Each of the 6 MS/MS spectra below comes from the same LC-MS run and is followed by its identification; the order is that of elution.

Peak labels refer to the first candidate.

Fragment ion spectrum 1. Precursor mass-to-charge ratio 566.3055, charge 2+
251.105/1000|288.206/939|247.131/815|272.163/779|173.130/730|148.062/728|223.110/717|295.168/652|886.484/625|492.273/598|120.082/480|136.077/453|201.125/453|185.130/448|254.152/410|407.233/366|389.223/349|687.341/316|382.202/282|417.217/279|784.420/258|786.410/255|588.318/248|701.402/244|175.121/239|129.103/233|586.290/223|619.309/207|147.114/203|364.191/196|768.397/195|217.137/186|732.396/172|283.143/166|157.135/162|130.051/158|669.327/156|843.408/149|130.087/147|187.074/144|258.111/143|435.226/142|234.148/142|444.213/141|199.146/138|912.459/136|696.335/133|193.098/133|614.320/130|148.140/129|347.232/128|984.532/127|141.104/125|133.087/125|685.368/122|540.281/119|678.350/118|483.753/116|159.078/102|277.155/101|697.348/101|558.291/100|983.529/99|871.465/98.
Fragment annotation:
- 148.062: y1
- 247.131: y2
- 201.125: b2
- 272.163: b3
- 558.291: b7
- 687.341: b8
- 786.410: b9
- 984.532: b11
- 130.051: y1-H2O
- 254.152: b3-H2O
- 540.281: b7-H2O
- 669.327: b8-H2O
- 768.397: b9-H2O
- 173.130: a2
- 258.111: int. GAE
Possible sequences: {"SIAASGAEVVVE": "confident, 99%"}
Cleavages seen: 7 of 11
Observed mass: 1130.596 Da

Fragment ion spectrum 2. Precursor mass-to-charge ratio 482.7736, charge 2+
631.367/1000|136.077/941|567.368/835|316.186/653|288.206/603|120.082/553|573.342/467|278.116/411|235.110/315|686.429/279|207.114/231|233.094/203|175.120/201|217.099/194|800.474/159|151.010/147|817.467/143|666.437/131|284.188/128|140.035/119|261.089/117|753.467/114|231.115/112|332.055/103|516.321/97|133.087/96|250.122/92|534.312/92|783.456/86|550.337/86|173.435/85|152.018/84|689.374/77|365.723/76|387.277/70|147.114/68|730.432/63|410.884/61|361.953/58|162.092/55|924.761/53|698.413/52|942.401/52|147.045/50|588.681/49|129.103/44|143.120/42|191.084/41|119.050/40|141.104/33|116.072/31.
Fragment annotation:
- 175.120: y1
- 288.206: y2
- 387.277: y3
- 534.312: y4
- 631.367: y5
- 316.186: y5 2+
- 730.432: y6
- 365.723: y6 2+
- 817.467: y7
- 235.110: b2
- 567.368: y5-CH4SO
- 284.188: y5-CH4SO 2+
- 666.437: y6-CH4SO
- 753.467: y7-CH4SO
- 217.099: b2-H2O
- 207.114: a2
- 120.082: imm(F)
Possible sequences: {"FSVPM(+15.99)VLR": "confident, 99%"}
Cleavages seen: 7 of 7
Observed mass: 963.533 Da
Probably mixed in: YNLGLDLR, charge 2, m/z 482.27; its peaks: b2 278.116, y4 516.321, y5 573.342, y6 686.429, y7 800.474

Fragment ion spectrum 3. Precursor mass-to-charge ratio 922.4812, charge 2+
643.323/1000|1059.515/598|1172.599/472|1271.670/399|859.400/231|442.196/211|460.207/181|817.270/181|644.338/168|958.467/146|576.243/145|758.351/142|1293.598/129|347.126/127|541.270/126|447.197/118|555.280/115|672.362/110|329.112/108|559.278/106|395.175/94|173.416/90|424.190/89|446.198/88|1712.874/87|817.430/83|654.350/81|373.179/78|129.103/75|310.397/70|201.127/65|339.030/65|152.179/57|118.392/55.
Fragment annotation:
- 643.323: y5
- 758.351: y6
- 859.400: y7
- 958.467: y8
- 1059.515: y9
- 1172.599: y10
- 1271.670: y11
- 201.127: b2
- 373.179: b4
- 460.207: b5
- 672.362: b7
- 1712.874: y16-H2O
- 442.196: b5-H2O
- 555.280: b6-H2O
- 654.350: b7-H2O
- 347.126: int. SDGS
Possible sequences: {"ISDGSIVITVTDPENQR": "confident, 99%"}
Cleavages seen: 10 of 16
Observed mass: 1842.948 Da

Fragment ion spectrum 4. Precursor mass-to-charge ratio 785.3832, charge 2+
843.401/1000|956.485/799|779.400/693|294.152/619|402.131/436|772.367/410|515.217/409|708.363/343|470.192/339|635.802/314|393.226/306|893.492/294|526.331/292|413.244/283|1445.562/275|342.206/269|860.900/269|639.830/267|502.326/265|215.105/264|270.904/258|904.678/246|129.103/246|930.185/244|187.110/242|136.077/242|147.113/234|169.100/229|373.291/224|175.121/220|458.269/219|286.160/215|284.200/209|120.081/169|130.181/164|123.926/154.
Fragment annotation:
- 147.113: y1
- 294.152: y2
- 772.367: y6
- 843.401: y7
- 956.485: y8
- 215.105: b2
- 129.103: y1-H2O
- 458.269: y4-CH4SO
- 708.363: y6-CH4SO
- 779.400: y7-CH4SO
- 187.110: a2
- 342.206: int. DLL
- 402.131: int. DGND
- 413.244: int. DLLA
- 136.077: imm(Y)
Possible sequences: {"VDGNDLLASYEVM(+15.99)K": "probable, 90%"}
Cleavages seen: 6 of 13
Observed mass: 1568.752 Da

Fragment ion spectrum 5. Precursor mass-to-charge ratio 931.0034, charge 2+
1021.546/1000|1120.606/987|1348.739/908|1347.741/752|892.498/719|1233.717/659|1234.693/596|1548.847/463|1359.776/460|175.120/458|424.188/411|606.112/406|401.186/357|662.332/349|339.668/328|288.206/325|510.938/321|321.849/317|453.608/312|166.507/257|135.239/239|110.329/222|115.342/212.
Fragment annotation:
- 175.120: y1
- 288.206: y2
- 892.498: y7
- 1021.546: y8
- 1120.606: y9
- 1233.717: y10
- 1347.741: y11
- 401.186: b4
- 1348.739: y11 isotope
Possible sequences: {"NAQSLNLVEFSQEIIR": "probable, 90%"}
Cleavages seen: 8 of 15
Observed mass: 1859.992 Da

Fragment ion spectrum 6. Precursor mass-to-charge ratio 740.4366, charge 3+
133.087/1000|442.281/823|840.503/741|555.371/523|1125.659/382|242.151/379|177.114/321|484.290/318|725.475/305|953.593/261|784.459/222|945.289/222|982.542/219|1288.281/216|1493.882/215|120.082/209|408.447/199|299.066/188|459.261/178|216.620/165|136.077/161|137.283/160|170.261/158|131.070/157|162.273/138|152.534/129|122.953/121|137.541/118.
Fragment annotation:
- 442.281: y4
- 555.371: y5
- 725.475: y7
- 840.503: y8
- 953.593: y9
- 1125.659: y11
- 484.290: b5
Possible sequences: {"KAVNAPLETGITAIDAVLPIGR": "probable, 90%"}
Cleavages seen: 7 of 21
Observed mass: 2218.288 Da

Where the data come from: The digesting enzyme was trypsin. Acquisition: HCD on Orbitrap Fusion.